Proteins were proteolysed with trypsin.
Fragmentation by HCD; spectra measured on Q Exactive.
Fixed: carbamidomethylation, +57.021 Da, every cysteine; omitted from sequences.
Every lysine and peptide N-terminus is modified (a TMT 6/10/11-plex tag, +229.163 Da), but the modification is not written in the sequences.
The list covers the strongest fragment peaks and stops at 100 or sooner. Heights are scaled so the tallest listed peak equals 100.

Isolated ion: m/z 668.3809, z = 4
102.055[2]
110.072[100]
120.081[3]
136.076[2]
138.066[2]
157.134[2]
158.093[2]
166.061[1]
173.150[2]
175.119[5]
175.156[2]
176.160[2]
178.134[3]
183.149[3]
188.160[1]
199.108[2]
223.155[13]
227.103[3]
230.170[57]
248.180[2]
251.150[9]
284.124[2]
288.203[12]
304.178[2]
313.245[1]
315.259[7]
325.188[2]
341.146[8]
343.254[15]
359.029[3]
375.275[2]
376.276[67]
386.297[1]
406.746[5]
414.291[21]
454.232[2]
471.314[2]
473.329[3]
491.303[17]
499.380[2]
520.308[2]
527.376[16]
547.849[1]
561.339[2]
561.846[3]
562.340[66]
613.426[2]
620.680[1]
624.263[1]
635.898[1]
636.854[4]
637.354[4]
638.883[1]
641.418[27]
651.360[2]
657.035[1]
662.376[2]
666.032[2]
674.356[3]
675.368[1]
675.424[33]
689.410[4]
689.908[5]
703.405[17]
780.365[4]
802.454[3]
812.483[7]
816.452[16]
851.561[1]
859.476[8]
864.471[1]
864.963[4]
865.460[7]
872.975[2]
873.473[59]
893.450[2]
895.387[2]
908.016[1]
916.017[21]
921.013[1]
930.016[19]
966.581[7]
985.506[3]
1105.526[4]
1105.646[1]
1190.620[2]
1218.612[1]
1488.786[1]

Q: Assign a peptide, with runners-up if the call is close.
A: LAINPIDRPGEPENLHIADK
Chance of being right: 99%

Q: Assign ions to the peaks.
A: y1 376.276, y2 491.303, y3 562.340, y4 675.424, y5 812.483, y5^2 406.746, y7^2 520.308, b1 343.254, b2 414.291, b3 527.376, b4 641.418, b6 851.561, b7 966.581, b8^2 561.846, b10^2 638.883, b11^2 703.405, b13^2 816.452, b14^2 873.473, b15^2 930.016, b16^3 666.032, b14-H2O^2 864.471, b14-NH3^2 864.963, b15-H2O^2 921.013, a1 315.259, a2 386.297, a3 499.380, a4 613.426, int(EP-CO) 199.108, int(LH-CO) 223.155, int(EP) 227.103, int(LH) 251.150, int(PGE) 284.124, int(INP) 325.188, int(PEN) 341.146, int(PENL) 454.232, int(PGEPEN) 624.263, imm(E) 102.055, imm(H) 110.072, cleaved tag 230.170, b14-NH3^2 iso1 865.460

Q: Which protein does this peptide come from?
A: Titin (Ttn, A2ASS6), residues 19882 to 19901.